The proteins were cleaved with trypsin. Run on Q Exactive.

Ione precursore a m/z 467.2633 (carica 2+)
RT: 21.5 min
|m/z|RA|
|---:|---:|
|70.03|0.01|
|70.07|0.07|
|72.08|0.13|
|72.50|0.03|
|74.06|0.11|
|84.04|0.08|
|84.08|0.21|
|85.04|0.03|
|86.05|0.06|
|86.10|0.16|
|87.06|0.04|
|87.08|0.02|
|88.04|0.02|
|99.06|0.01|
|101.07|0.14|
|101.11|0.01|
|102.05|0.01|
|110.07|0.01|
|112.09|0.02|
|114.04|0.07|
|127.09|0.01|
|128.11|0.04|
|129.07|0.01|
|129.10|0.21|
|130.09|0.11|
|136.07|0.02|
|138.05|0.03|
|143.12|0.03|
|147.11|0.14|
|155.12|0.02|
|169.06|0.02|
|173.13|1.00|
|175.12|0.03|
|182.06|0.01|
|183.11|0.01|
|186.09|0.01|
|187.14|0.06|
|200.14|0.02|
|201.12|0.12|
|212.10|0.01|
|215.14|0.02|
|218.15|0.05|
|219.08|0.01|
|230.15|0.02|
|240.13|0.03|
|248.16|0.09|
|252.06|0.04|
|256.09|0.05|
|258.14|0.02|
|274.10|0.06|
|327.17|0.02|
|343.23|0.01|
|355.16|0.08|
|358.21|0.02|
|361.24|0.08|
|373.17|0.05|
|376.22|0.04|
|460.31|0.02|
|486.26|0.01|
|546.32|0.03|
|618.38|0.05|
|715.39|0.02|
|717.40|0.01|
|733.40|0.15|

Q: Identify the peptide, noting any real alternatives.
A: TVDGTVLTK (99%)

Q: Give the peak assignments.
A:
ion	m/z
immonium V	72.08
a1	74.06
immonium K-NH3	84.08
immonium L/I	86.10
immonium D	88.04
immonium K	101.11
y1-H2O	129.10
y1-NH3	130.09
y1	147.11
a2	173.13
b2-H2O	183.11
int LT-CO	187.14
b2	201.12
int LT	215.14
y2-H2O	230.15
int GTV-H2O	240.13
y2	248.16
int DGT-H2O	256.09
int GTV	258.14
int DGT	274.10
y3-H2O	343.23
b4-H2O	355.16
y3	361.24
b4	373.17
y4	460.31
y6	618.38
y7-H2O	715.39
y7	733.40

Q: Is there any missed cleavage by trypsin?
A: None present.